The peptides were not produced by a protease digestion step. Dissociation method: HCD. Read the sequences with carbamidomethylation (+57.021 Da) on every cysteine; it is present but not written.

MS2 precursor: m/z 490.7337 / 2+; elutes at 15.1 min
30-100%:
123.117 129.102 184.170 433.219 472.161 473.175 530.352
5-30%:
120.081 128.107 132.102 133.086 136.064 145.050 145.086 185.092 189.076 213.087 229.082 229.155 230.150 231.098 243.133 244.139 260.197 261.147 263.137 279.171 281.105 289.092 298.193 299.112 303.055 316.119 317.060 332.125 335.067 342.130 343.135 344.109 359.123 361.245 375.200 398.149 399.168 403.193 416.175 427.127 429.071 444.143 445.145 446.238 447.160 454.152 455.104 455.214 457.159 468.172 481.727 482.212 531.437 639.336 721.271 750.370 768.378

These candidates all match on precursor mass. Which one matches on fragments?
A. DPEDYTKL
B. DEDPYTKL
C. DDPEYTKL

Option A.

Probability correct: 0.99
Peak assignments: y1 (132.102), a2 (185.092), b2 (213.087), y2 (260.197), b3 (342.130), y3 (361.245), y7^2 (433.219), b4 (457.159), precursor-18^2 (481.727), y5 (639.336), b6 (721.271), y6-18 (750.370), y6 (768.378)